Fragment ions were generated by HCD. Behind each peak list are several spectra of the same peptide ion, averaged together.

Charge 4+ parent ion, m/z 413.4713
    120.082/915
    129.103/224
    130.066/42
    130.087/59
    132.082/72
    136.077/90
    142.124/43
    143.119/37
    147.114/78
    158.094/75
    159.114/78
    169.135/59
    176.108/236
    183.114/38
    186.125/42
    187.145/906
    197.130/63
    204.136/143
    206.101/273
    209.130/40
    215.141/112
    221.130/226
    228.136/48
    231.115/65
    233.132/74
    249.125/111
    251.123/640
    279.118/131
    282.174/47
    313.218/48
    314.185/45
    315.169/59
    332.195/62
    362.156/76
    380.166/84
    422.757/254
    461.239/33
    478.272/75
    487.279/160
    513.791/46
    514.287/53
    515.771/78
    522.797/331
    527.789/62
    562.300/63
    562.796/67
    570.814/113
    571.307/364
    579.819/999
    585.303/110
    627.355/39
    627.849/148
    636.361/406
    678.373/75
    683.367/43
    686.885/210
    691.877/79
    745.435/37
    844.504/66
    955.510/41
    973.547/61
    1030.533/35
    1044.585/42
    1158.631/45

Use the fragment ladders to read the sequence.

A precursor at m/z 413.4713 with charge 4+ means a neutral mass of 1649.856 Da.

The y series is read from the C-terminus and starts from water plus a proton (19.018):
y1 147.114: +128.096 = K
y2 204.136: +57.022 = G
y3 332.195: +128.059 = Q
y4 461.239: +129.044 = E
y6 745.435: +284.196 = a gap, perhaps K + R
y7 844.504: +99.069 = V
y8 973.547: +129.043 = E
y9 1044.585: +71.038 = A
y10 1158.631: +114.046 = N
Last y -> MH+ (whole peptide): 492.23 = an unread stretch

We read the b series from the N-terminus, starting from a proton (1.007):
b2 279.118: +278.111 = a gap, perhaps F + M
b3 380.166: +101.048 = T

Across the two ladders, b 380.166 to the complement of y 1158.631: 113.07 = L/I

From these steps alone: [278.111]TLNAEV[284.196]EQGK. Leu and Ile weigh the same, so both are written L.

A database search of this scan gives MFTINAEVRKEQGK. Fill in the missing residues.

MF accounts for the 278.111 gap (calc. 278.109).
RK accounts for the 284.196 gap (calc. 284.196).
Total: 1649.856 Da calculated, 1649.856 Da from the precursor.

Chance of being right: 0.99
Peak identities: {"imm F": 120.08, "y1-H2O": 129.10, "y1-NH3": 130.09, "y1": 147.11, "y2-H2O": 186.13, "int(TI-CO)": 187.15, "int(TI-H2O)": 197.13, "y2": 204.14, "int(TI)": 215.14, "int(FT-CO)": 221.13, "int(IN)": 228.14, "int(FT-H2O)": 231.12, "int(FT)": 249.13, "a2": 251.12, "b2": 279.12, "y7^3": 282.17, "y3-H2O": 314.19, "y3-NH3": 315.17, "y3": 332.20, "b3-H2O": 362.16, "b3": 380.17, "y7^2": 422.76, "y4": 461.24, "y8-H2O^2": 478.27, "y8^2": 487.28, "y9-H2O^2": 513.79, "y9-NH3^2": 514.29, "y9^2": 522.80, "y10-H2O^2": 570.81, "y10^2": 579.82, "y11-H2O^2": 627.36, "y11-NH3^2": 627.85, "y11^2": 636.36, "y12-NH3^2": 678.37, "y12^2": 686.89, "y6": 745.44, "y7": 844.50, "y8": 973.55, "y9": 1044.59, "y10": 1158.63}